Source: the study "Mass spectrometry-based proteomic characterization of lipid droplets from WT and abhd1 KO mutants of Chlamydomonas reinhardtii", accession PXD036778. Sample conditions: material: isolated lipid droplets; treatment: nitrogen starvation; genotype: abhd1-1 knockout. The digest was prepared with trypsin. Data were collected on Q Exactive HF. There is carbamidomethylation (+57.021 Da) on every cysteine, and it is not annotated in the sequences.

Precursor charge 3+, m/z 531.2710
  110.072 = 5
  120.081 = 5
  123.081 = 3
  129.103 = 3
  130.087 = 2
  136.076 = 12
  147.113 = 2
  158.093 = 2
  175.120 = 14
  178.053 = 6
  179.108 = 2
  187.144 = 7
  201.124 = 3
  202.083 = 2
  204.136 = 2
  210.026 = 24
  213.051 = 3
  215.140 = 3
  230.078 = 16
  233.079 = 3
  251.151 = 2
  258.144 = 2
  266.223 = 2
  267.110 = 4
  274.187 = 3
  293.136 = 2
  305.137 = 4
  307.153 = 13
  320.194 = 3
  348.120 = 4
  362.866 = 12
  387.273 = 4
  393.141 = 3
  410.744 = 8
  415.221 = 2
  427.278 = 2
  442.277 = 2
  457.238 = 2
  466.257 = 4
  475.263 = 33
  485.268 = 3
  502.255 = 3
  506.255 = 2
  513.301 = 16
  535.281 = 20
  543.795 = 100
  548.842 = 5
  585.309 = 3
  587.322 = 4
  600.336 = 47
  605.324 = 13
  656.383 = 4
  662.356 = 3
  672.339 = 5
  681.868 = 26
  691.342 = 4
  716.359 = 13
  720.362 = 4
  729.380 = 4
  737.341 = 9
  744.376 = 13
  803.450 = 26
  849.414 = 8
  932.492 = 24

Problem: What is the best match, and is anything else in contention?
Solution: DNYLHEFTQLRR
Conf.: firm
Other candidates: none

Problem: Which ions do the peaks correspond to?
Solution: 175.12: y1, 410.74: y6^2, 475.26: y7^2, 543.80: y8^2, 600.34: y9^2, 681.87: y10^2, 230.08: b2, 393.14: b3, 158.09: y1-NH3, 427.28: y3-NH3, 656.38: y5-NH3, 803.45: y6-NH3, 932.49: y7-NH3, 466.26: y7-H2O^2, 535.28: y8-NH3^2, 213.05: b2-NH3, 202.08: a2, 251.15: internal-LH, 267.11: internal-HE, 110.07: H immonium, 120.08: F immonium, 136.08: Y immonium

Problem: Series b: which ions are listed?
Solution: b2 and b3.